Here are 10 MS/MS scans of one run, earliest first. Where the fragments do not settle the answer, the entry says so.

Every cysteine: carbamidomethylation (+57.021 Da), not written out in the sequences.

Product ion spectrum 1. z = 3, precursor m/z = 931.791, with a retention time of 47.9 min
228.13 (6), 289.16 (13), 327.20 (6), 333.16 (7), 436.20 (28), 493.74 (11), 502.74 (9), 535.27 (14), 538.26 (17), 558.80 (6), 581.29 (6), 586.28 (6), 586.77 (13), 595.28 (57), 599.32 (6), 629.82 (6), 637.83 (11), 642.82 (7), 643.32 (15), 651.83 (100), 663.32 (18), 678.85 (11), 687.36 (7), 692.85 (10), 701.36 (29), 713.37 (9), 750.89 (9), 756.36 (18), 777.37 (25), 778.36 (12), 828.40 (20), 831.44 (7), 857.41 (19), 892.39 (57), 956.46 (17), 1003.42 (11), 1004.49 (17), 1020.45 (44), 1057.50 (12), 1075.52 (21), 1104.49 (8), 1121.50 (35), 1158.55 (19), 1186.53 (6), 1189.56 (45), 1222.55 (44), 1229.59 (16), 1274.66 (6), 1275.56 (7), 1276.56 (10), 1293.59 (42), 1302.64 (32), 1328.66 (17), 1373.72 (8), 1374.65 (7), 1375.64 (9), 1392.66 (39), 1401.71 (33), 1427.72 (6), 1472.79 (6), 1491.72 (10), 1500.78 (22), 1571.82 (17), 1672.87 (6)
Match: ADERGNITFANLVVATTQN(+0.98)NQVM(+15.99)NR
Confidence: leaning, 75%
Next best: ADERGNITFANLVVATTQNN(+0.98)QVM(+15.99)NR, doubtful, 25%
Too few site-determining ions to place the modification firmly.
Source protein: NAD-reducing hydrogenase HoxS subunit beta (hoxH, P22320); Protein's organism: Cupriavidus necator
Peak labels, taking the likeliest candidate:
228.13 6 internal NI
289.16 13 y2
327.20 6 internal NLV
333.16 7 internal FAN
436.20 28 y3
493.74 11 b9-H2O^2+
502.74 9 b9^2+
535.27 14 y4
538.26 17 b10^2+
558.80 6 n/a
581.29 6 n/a
586.28 6 b11-H2O^2+
586.77 13 b11-NH3^2+
595.28 57 b11^2+
599.32 6 y5-CH4SO
629.82 6 n/a
637.83 11 n/a
642.82 7 b12-H2O^2+
643.32 15 b12-NH3^2+
651.83 100 b12^2+
663.32 18 y5
678.85 11 n/a
687.36 7 n/a
692.85 10 b13-NH3^2+
701.36 29 b13^2+
713.37 9 y6-CH4SO
750.89 9 b14^2+
756.36 18 b7
777.37 25 y6
778.36 12 n/a
828.40 20 y7-CH4SO
831.44 7 n/a
857.41 19 b8
892.39 57 y7
956.46 17 y8-CH4SO
1003.42 11 y8-NH3
1004.49 17 b9
1020.45 44 y8
1057.50 12 b10-H2O
1075.52 21 b10
1104.49 8 n/a
1121.50 35 y9
1158.55 19 y10-CH4SO
1186.53 6 n/a
1189.56 45 b11
1222.55 44 y10
1229.59 16 y11-CH4SO
1274.66 6 n/a
1275.56 7 n/a
1276.56 10 y11-NH3
1293.59 42 y11
1302.64 32 b12
1328.66 17 y12-CH4SO
1373.72 8 a13
1374.65 7 y12-H2O
1375.64 9 y12-NH3
1392.66 39 y12
1401.71 33 b13
1427.72 6 y13-CH4SO
1472.79 6 a14
1491.72 10 y13
1500.78 22 b14
1571.82 17 b15
1672.87 6 b16

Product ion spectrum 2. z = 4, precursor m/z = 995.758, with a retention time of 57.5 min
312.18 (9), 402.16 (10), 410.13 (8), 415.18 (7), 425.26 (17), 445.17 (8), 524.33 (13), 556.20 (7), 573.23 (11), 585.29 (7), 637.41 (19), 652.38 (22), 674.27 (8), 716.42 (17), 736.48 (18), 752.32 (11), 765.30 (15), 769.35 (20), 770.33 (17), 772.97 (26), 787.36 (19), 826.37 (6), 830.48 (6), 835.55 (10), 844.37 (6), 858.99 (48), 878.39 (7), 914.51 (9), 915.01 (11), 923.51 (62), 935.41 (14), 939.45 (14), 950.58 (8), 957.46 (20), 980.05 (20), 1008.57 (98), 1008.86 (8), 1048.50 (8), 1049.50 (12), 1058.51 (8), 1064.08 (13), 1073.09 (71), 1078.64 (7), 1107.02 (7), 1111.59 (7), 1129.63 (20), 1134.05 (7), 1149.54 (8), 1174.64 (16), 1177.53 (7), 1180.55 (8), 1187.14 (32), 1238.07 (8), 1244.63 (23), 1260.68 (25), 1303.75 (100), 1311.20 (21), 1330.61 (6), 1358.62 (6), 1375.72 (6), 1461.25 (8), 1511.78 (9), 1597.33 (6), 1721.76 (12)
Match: GNDSAQTLGITGNETFDIEGIEGDLKPQQDVVLVIHR as its M+1 isotope
Confidence: confident, 99%
Next best: n/a
Mods: none; Chemical formula: C171H276N48O61; Share of listed intensity explained: 82%; Source protein: Aconitate hydratase (acnA, Q0K8F1); Protein's organism: Cupriavidus necator
Peak labels:
312.18 9 y2
402.16 10 internal DSAQ
410.13 8 n/a
415.18 7 internal DIEG
425.26 17 y3
445.17 8 b5
524.33 13 y4
556.20 7 b6-NH3
573.23 11 b6
585.29 7 n/a
637.41 19 y5
652.38 22 y11^2+
674.27 8 b7
716.42 17 y12^2+
736.48 18 y6
752.32 11 n/a
765.30 15 n/a
769.35 20 b8-H2O
770.33 17 b8-NH3
772.97 26 y13^2+
787.36 19 b8
826.37 6 b9-H2O
830.48 6 y14^2+
835.55 10 y7
844.37 6 b9
858.99 48 y15^2+
878.39 7 n/a
914.51 9 y16-H2O^2+
915.01 11 y16-NH3^2+
923.51 62 y16^2+
935.41 14 n/a
939.45 14 b10-H2O
950.58 8 y8
957.46 20 b10
980.05 20 y17^2+
1008.57 98 y18^2+
1008.86 8 n/a
1048.50 8 n/a
1049.50 12 n/a
1058.51 8 b11
1064.08 13 y19-H2O^2+
1073.09 71 y19^2+
1078.64 7 y9
1107.02 7 n/a
1111.59 7 n/a
1129.63 20 y20^2+
1134.05 7 n/a
1149.54 8 n/a
1174.64 16 n/a
1177.53 7 n/a
1180.55 8 n/a
1187.14 32 y21^2+
1238.07 8 n/a
1244.63 23 n/a
1260.68 25 y22^2+
1303.75 100 y11
1311.20 21 y23^2+
1330.61 6 n/a
1358.62 6 b14
1375.72 6 y24^2+
1461.25 8 y26^2+
1511.78 9 y27^2+
1597.33 6 n/a
1721.76 12 b17

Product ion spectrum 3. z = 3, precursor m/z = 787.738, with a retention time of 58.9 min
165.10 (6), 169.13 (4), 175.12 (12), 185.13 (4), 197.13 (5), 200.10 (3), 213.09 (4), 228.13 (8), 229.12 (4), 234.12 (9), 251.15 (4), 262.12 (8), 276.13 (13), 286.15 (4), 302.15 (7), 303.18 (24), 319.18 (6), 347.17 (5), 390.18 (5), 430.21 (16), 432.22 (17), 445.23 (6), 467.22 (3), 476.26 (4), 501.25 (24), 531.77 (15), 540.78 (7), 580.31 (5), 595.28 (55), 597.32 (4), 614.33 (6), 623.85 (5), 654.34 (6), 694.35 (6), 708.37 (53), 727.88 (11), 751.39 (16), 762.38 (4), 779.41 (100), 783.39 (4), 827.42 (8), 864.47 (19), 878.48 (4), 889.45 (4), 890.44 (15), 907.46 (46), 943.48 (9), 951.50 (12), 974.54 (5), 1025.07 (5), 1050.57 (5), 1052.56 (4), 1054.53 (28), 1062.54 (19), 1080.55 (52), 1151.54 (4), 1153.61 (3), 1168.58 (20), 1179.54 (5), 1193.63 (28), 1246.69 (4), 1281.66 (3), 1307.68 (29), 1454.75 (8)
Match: (+26.02)-AGFQAIHLSEINFQALYEQR
Confidence: tentative, 60%
Next best: n/a
Peak labels:
165.10 6 n/a
169.13 4 n/a
175.12 12 y1
185.13 4 internal AI
197.13 5 n/a
200.10 3 internal QA
213.09 4 n/a
228.13 8 internal IN
229.12 4 n/a
234.12 9 internal NF-CO
251.15 4 internal IH
262.12 8 internal NF
276.13 13 internal FQ
286.15 4 y2-NH3
302.15 7 b3
303.18 24 y2
319.18 6 n/a
347.17 5 internal FQA
390.18 5 internal NFQ
430.21 16 b4
432.22 17 y3
445.23 6 y7-H2O^2+
467.22 3 n/a
476.26 4 b9^2+
501.25 24 b5
531.77 15 b10-H2O^2+
540.78 7 b10^2+
580.31 5 n/a
595.28 55 y4
597.32 4 b11^2+
614.33 6 b6
623.85 5 n/a
654.34 6 b12^2+
694.35 6 n/a
708.37 53 y5
727.88 11 b13^2+
751.39 16 b7
762.38 4 y6-NH3
779.41 100 y6
783.39 4 b14-NH3^2+
827.42 8 b15^2+
864.47 19 b8
878.48 4 n/a
889.45 4 y7-H2O
890.44 15 y7-NH3
907.46 46 y7
943.48 9 n/a
951.50 12 b9
974.54 5 n/a
1025.07 5 n/a
1050.57 5 n/a
1052.56 4 a10
1054.53 28 y8
1062.54 19 b10-H2O
1080.55 52 b10
1151.54 4 y9-NH3
1153.61 3 n/a
1168.58 20 y9
1179.54 5 n/a
1193.63 28 b11
1246.69 4 n/a
1281.66 3 y10
1307.68 29 b12
1454.75 8 b13

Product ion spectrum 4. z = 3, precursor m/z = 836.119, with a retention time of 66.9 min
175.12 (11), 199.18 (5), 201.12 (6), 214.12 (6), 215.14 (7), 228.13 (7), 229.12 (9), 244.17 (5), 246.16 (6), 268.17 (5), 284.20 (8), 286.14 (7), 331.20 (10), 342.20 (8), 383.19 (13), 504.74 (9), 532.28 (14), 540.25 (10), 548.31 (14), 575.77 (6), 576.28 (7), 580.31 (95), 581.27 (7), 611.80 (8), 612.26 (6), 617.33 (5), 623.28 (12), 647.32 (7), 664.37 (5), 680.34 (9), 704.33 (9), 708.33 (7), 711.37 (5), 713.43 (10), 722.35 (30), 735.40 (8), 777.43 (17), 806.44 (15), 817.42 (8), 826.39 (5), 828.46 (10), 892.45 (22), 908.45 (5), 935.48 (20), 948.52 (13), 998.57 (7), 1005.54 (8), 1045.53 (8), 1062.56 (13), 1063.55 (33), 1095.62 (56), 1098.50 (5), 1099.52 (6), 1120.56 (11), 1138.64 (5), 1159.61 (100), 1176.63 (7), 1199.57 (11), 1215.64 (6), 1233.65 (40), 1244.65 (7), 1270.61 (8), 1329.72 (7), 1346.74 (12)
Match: EQHDLVILDLGLPGIDGM(+15.99)TLLAR as its M+1 isotope
Confidence: confident, 99%
Next best: n/a
Mods: oxidation on M18; Chemical formula: C110H185N29O35S; Share of listed intensity explained: 74%; Source protein: Response regulator transcription factor (phhR, Q0K5I4); Protein's organism: Cupriavidus necator
Peak labels:
175.12 11 y1
199.18 5 n/a
201.12 6 internal DL-CO
214.12 6 n/a
215.14 7 internal TL
228.13 7 n/a
229.12 9 internal DL
244.17 5 n/a
246.16 6 y2
268.17 5 internal GLP
284.20 8 internal LGL
286.14 7 internal DLG
331.20 10 n/a
342.20 8 internal ILD
383.19 13 internal PGID
504.74 9 n/a
532.28 14 b9^2+
540.25 10 n/a
548.31 14 y11-CH4SO^2+
575.77 6 n/a
576.28 7 n/a
580.31 95 y11^2+
581.27 7 n/a
611.80 8 n/a
612.26 6 n/a
617.33 5 b11^2+
623.28 12 b5
647.32 7 n/a
664.37 5 n/a
680.34 9 n/a
704.33 9 b6-H2O
708.33 7 n/a
711.37 5 n/a
713.43 10 y7-CH4SO
722.35 30 b6
735.40 8 n/a
777.43 17 y7
806.44 15 n/a
817.42 8 b7-H2O
826.39 5 n/a
828.46 10 y8-CH4SO
892.45 22 y8
908.45 5 n/a
935.48 20 n/a
948.52 13 b8
998.57 7 y10-CH4SO
1005.54 8 y9
1045.53 8 b9-H2O
1062.56 13 y10
1063.55 33 b9
1095.62 56 y11-CH4SO
1098.50 5 n/a
1099.52 6 n/a
1120.56 11 n/a
1138.64 5 n/a
1159.61 100 y11
1176.63 7 b10
1199.57 11 n/a
1215.64 6 b11-H2O
1233.65 40 b11
1244.65 7 n/a
1270.61 8 n/a
1329.72 7 y13
1346.74 12 b12

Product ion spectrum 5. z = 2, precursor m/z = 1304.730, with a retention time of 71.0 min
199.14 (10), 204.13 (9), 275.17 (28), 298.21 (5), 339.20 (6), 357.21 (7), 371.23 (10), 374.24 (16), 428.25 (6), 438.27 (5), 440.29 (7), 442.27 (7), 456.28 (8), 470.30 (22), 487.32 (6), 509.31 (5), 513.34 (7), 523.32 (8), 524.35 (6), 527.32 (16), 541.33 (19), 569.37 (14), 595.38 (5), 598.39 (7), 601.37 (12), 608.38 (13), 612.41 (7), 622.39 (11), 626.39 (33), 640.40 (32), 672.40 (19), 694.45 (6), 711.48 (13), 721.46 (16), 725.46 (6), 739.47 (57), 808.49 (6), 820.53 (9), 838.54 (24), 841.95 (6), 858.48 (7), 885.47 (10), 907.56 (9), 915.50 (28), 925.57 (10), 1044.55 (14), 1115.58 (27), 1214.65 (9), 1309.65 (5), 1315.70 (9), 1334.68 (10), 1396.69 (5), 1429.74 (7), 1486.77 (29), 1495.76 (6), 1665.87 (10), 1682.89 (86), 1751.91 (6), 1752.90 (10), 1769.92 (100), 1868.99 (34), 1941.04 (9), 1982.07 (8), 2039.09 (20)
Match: VVVTGLGLVSPVGNTVAEGWANLVAGK as its M+1 isotope
Confidence: confident, 99%
Next best: n/a
Mods: none; Chemical formula: C118H195N31O35; Share of listed intensity explained: 80%; Source protein: 3-oxoacyl-[acyl-carrier-protein] synthase 2 (fabF, Q0K8M3); Protein's organism: Cupriavidus necator
Peak labels:
199.14 10 b2
204.13 9 y2
275.17 28 y3
298.21 5 b3
339.20 6 n/a
357.21 7 y4-NH3
371.23 10 internal VTGL
374.24 16 y4
428.25 6 n/a
438.27 5 b5-H2O
440.29 7 n/a
442.27 7 n/a
456.28 8 b5
470.30 22 y5-NH3
487.32 6 y5
509.31 5 n/a
513.34 7 n/a
523.32 8 n/a
524.35 6 n/a
527.32 16 n/a
541.33 19 n/a
569.37 14 b6
595.38 5 n/a
598.39 7 a7
601.37 12 y6
608.38 13 b7-H2O
612.41 7 n/a
622.39 11 n/a
626.39 33 b7
640.40 32 n/a
672.40 19 y7
694.45 6 n/a
711.48 13 a8
721.46 16 b8-H2O
725.46 6 n/a
739.47 57 b8
808.49 6 n/a
820.53 9 b9-H2O
838.54 24 b9
841.95 6 y17^2+
858.48 7 y8
885.47 10 y18^2+
907.56 9 b10-H2O
915.50 28 y9
925.57 10 b10
1044.55 14 y10
1115.58 27 y11
1214.65 9 y12
1309.65 5 n/a
1315.70 9 y13
1334.68 10 n/a
1396.69 5 n/a
1429.74 7 y14
1486.77 29 y15
1495.76 6 n/a
1665.87 10 y17-NH3
1682.89 86 y17
1751.91 6 y18-H2O
1752.90 10 y18-NH3
1769.92 100 y18
1868.99 34 y19
1941.04 9 n/a
1982.07 8 y20
2039.09 20 y21

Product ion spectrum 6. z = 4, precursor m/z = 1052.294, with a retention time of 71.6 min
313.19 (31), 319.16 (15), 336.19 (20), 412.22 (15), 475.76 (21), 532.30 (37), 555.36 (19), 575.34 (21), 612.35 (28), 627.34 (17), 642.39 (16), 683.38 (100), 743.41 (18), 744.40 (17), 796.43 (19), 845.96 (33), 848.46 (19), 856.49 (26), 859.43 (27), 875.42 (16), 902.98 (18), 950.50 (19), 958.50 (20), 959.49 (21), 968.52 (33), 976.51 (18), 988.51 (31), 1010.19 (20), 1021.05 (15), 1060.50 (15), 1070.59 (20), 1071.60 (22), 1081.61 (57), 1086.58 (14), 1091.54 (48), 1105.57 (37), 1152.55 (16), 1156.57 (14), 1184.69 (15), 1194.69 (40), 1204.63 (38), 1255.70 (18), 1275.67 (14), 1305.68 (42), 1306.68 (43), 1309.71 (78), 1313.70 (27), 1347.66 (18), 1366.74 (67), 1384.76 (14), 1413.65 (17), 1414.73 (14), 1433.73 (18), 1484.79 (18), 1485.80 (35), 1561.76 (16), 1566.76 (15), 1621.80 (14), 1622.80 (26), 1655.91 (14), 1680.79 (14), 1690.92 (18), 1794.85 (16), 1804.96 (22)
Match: RVEVQAPSTLLN(+0.98)GPQVNPEGKPDVVSDQAQVDDLLASLGF as its M+2 isotope
Confidence: fairly confident, 90%
Next best: n/a
Mods: deamidation on N12; Chemical formula: C183H295N49O64; Share of listed intensity explained: 43%; Source protein: Protein phosphatase CheZ (cheZ1, Q0K4M8); Protein's organism: Cupriavidus necator
Peak labels:
313.19 31 n/a
319.16 15 n/a
336.19 20 y3
412.22 15 internal PEGK
475.76 21 b9-H2O^2+
532.30 37 b10-H2O^2+
555.36 19 n/a
575.34 21 n/a
612.35 28 b5
627.34 17 internal PSTLLN(+0.98)
642.39 16 n/a
683.38 100 b6
743.41 18 n/a
744.40 17 n/a
796.43 19 b15^2+
845.96 33 b16^2+
848.46 19 n/a
856.49 26 n/a
859.43 27 n/a
875.42 16 n/a
902.98 18 b17^2+
950.50 19 b9-H2O
958.50 20 n/a
959.49 21 n/a
968.52 33 b9
976.51 18 n/a
988.51 31 n/a
1010.19 20 n/a
1021.05 15 n/a
1060.50 15 n/a
1070.59 20 n/a
1071.60 22 n/a
1081.61 57 b10
1086.58 14 n/a
1091.54 48 n/a
1105.57 37 n/a
1152.55 16 n/a
1156.57 14 n/a
1184.69 15 n/a
1194.69 40 b11
1204.63 38 n/a
1255.70 18 n/a
1275.67 14 n/a
1305.68 42 n/a
1306.68 43 n/a
1309.71 78 b12
1313.70 27 b25^2+
1347.66 18 n/a
1366.74 67 b13
1384.76 14 n/a
1413.65 17 n/a
1414.73 14 b27^2+
1433.73 18 n/a
1484.79 18 n/a
1485.80 35 n/a
1561.76 16 y15-NH3
1566.76 15 n/a
1621.80 14 n/a
1622.80 26 n/a
1655.91 14 n/a
1680.79 14 n/a
1690.92 18 b16
1794.85 16 n/a
1804.96 22 b17

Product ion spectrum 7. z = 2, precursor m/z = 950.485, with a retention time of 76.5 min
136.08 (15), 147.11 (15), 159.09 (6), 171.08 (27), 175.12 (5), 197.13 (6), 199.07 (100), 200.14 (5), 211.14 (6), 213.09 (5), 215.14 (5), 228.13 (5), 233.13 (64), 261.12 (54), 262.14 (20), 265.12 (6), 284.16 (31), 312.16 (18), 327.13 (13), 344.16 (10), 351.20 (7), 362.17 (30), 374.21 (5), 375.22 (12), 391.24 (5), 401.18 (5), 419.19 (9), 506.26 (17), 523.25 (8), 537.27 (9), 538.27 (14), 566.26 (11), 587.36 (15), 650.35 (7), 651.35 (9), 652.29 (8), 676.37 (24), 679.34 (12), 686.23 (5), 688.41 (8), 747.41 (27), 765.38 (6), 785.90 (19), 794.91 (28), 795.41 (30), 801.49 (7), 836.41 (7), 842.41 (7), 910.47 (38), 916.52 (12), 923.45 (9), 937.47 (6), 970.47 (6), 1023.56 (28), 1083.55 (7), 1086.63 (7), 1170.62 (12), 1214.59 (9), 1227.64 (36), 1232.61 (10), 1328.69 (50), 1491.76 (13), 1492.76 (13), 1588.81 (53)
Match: (+26.02)-DGIPYTGFLYAGLMIDK
Confidence: fairly confident, 85%
Next best: n/a
Mods: an acetaldehyde adduct on the N-terminus; Share of listed intensity explained: 77%; Source protein: Phosphoribosylamine--glycine ligase (purD, Q0KD60); Protein's organism: Cupriavidus necator
Peak labels:
136.08 15 immonium Y
147.11 15 y1
159.09 6 n/a
171.08 27 a2
175.12 5 n/a
197.13 6 n/a
199.07 100 b2
200.14 5 n/a
211.14 6 internal IP
213.09 5 n/a
215.14 5 n/a
228.13 5 n/a
233.13 64 internal PY-CO
261.12 54 internal PY
262.14 20 y2
265.12 6 internal YT
284.16 31 a3
312.16 18 b3
327.13 13 n/a
344.16 10 internal PYT-H2O
351.20 7 n/a
362.17 30 internal PYT
374.21 5 internal IPY
375.22 12 y3
391.24 5 n/a
401.18 5 n/a
419.19 9 internal PYTG
506.26 17 y4
523.25 8 n/a
537.27 9 n/a
538.27 14 n/a
566.26 11 internal PYTGF
587.36 15 n/a
650.35 7 n/a
651.35 9 n/a
652.29 8 n/a
676.37 24 y6
679.34 12 internal PYTGFL
686.23 5 n/a
688.41 8 n/a
747.41 27 y7
765.38 6 n/a
785.90 19 y14-H2O^2+
794.91 28 y14^2+
795.41 30 y14^2+ isotope
801.49 7 n/a
836.41 7 n/a
842.41 7 n/a
910.47 38 y8
916.52 12 n/a
923.45 9 n/a
937.47 6 n/a
970.47 6 n/a
1023.56 28 y9
1083.55 7 n/a
1086.63 7 n/a
1170.62 12 y10
1214.59 9 n/a
1227.64 36 y11
1232.61 10 n/a
1328.69 50 y12
1491.76 13 y13
1492.76 13 y13 isotope
1588.81 53 y14

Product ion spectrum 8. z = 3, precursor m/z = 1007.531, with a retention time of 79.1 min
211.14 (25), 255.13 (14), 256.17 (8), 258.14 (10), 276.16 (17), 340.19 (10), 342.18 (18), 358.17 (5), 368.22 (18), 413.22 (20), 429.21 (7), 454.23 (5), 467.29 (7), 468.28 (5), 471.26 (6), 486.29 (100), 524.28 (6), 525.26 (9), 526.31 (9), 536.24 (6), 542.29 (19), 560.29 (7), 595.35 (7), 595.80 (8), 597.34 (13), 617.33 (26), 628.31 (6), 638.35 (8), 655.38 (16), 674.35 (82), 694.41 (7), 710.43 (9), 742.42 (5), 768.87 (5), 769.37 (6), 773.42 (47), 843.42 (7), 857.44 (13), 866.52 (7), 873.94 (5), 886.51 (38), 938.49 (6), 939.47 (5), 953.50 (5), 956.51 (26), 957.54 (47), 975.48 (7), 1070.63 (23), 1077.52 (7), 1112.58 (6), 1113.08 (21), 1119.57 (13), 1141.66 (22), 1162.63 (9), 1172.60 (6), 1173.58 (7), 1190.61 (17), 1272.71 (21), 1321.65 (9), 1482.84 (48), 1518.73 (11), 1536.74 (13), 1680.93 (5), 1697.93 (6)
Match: IAATNAISDVYAMGGTPIMALALVGMPIEK as its M+2 isotope
Confidence: confident, 99%
Next best: n/a
Mods: none; Chemical formula: C134H224N32O40S3; Share of listed intensity explained: 80%; Source protein: Selenide, water dikinase (selD, Q0K4H9); Protein's organism: Cupriavidus necator
Peak labels:
211.14 25 internal PI
255.13 14 n/a
256.17 8 b3
258.14 10 y2-H2O
276.16 17 y2
340.19 10 internal PIE
342.18 18 internal PIM
358.17 5 internal AATN
368.22 18 n/a
413.22 20 internal PIMA
429.21 7 n/a
454.23 5 b5-NH3
467.29 7 n/a
468.28 5 y4-H2O
471.26 6 b5
486.29 100 y4
524.28 6 b6-H2O
525.26 9 b6-NH3
526.31 9 internal PIMAL
536.24 6 n/a
542.29 19 b6
560.29 7 n/a
595.35 7 n/a
595.80 8 n/a
597.34 13 internal PIMALA
617.33 26 y5
628.31 6 n/a
638.35 8 b7-NH3
655.38 16 b7
674.35 82 y6
694.41 7 n/a
710.43 9 n/a
742.42 5 n/a
768.87 5 n/a
769.37 6 n/a
773.42 47 y7
843.42 7 n/a
857.44 13 b9
866.52 7 n/a
873.94 5 n/a
886.51 38 y8
938.49 6 b10-H2O
939.47 5 n/a
953.50 5 n/a
956.51 26 b10
957.54 47 y9
975.48 7 n/a
1070.63 23 y10
1077.52 7 n/a
1112.58 6 n/a
1113.08 21 n/a
1119.57 13 b11
1141.66 22 y11
1162.63 9 n/a
1172.60 6 b12-H2O
1173.58 7 b12-NH3
1190.61 17 b12
1272.71 21 y12
1321.65 9 b13
1482.84 48 y14
1518.73 11 b16-H2O
1536.74 13 b16
1680.93 5 n/a
1697.93 6 y17

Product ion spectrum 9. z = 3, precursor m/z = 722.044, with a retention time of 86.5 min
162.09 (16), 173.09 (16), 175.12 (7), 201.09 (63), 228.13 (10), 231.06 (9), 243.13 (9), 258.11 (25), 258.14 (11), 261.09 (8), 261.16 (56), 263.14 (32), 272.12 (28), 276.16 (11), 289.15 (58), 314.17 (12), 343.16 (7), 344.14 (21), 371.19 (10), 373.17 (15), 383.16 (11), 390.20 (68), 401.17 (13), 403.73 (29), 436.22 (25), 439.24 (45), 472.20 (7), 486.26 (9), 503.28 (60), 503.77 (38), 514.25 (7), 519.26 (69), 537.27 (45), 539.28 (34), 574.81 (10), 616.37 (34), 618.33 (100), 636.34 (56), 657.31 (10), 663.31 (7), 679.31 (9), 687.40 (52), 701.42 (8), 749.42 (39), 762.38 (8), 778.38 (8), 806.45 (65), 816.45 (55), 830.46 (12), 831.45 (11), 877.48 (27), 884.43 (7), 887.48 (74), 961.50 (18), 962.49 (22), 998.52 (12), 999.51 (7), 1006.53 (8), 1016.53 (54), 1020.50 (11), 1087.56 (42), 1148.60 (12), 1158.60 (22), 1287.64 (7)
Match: (+26.02)-VYFTVLGAEAAEAEAILNEK
Confidence: leaning, 80%
Next best: n/a
Peak labels:
162.09 16 n/a
173.09 16 internal AE-CO
175.12 7 n/a
201.09 63 internal AE
228.13 10 internal LN
231.06 9 n/a
243.13 9 n/a
258.11 25 internal GAE
258.14 11 y2-H2O
261.09 8 n/a
261.16 56 a2
263.14 32 n/a
272.12 28 internal AEA
276.16 11 y2
289.15 58 b2
314.17 12 internal EAI
343.16 7 internal AEAA
344.14 21 n/a
371.19 10 internal LGAE
373.17 15 y3-NH3
383.16 11 n/a
390.20 68 y3
401.17 13 internal EAAE
403.73 29 n/a
436.22 25 b3
439.24 45 n/a
472.20 7 n/a
486.26 9 y4-NH3
503.28 60 y4
503.77 38 n/a
514.25 7 n/a
519.26 69 b4-H2O
537.27 45 b4
539.28 34 n/a
574.81 10 n/a
616.37 34 y5
618.33 100 b5-H2O
636.34 56 b5
657.31 10 n/a
663.31 7 n/a
679.31 9 n/a
687.40 52 y6
701.42 8 n/a
749.42 39 b6
762.38 8 n/a
778.38 8 n/a
806.45 65 b7
816.45 55 y7
830.46 12 n/a
831.45 11 n/a
877.48 27 b8
884.43 7 n/a
887.48 74 y8
961.50 18 n/a
962.49 22 n/a
998.52 12 y9-H2O
999.51 7 y9-NH3
1006.53 8 b9
1016.53 54 y9
1020.50 11 n/a
1087.56 42 y10
1148.60 12 b11
1158.60 22 y11
1287.64 7 y12

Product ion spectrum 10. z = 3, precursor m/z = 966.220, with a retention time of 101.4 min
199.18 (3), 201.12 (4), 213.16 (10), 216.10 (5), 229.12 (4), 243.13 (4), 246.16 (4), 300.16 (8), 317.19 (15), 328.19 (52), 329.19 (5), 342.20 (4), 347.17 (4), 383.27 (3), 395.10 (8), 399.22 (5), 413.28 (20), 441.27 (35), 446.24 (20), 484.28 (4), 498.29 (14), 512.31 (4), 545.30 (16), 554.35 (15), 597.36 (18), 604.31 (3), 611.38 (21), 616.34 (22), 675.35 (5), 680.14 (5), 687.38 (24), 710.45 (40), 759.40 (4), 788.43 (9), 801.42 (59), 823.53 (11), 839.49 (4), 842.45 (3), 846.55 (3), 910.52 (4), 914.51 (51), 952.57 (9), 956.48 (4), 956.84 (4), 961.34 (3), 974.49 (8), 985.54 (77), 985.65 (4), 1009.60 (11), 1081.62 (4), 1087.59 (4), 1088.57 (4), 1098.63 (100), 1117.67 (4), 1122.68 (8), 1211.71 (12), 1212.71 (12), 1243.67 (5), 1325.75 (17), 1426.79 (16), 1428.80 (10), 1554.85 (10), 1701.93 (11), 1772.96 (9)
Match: IVDIIGVIEGIAFQTNILALNAAVEAAR as its M+2 isotope
Confidence: confident, 99%
Next best: n/a
Mods: none; Chemical formula: C131H220N34O39; Share of listed intensity explained: 83%
Peak labels:
199.18 3 n/a
201.12 4 internal DI-CO
213.16 10 b2
216.10 5 internal TN
229.12 4 internal DI
243.13 4 internal IE
246.16 4 y2
300.16 8 internal IEG
317.19 15 y3
328.19 52 b3
329.19 5 n/a
342.20 4 internal DII
347.17 4 internal AFQ
383.27 3 internal IIGV
395.10 8 n/a
399.22 5 internal DIIG
413.28 20 a4
441.27 35 b4
446.24 20 y4
484.28 4 n/a
498.29 14 n/a
512.31 4 n/a
545.30 16 y5
554.35 15 b5
597.36 18 n/a
604.31 3 n/a
611.38 21 b6
616.34 22 y6
675.35 5 n/a
680.14 5 n/a
687.38 24 y7
710.45 40 b7
759.40 4 n/a
788.43 9 n/a
801.42 59 y8
823.53 11 b8
839.49 4 n/a
842.45 3 n/a
846.55 3 n/a
910.52 4 n/a
914.51 51 y9
952.57 9 b9
956.48 4 n/a
956.84 4 n/a
961.34 3 n/a
974.49 8 n/a
985.54 77 y10
985.65 4 n/a
1009.60 11 b10
1081.62 4 n/a
1087.59 4 n/a
1088.57 4 n/a
1098.63 100 y11
1117.67 4 n/a
1122.68 8 b11
1211.71 12 y12
1212.71 12 y12 isotope
1243.67 5 n/a
1325.75 17 y13
1426.79 16 y14
1428.80 10 n/a
1554.85 10 y15
1701.93 11 y16
1772.96 9 y17

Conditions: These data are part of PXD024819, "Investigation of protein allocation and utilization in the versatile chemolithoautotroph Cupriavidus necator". Sample from Cupriavidus necator H16. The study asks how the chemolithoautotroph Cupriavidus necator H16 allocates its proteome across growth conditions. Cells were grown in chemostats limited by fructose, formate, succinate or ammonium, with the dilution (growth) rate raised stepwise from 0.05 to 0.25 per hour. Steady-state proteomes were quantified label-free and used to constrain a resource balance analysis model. Sample conditions: strain: H16 (DSM 428); genome: GCA_000009285.2; material: whole cells; setting: chemostat steady state; medium: minimal medium, ammonium limitation (fructose carbon source); dilution rate: 0.25 per hour. Proteolytic enzyme: trypsin. The measurements used Q Exactive HF as the mass spectrometer and HCD for fragmentation.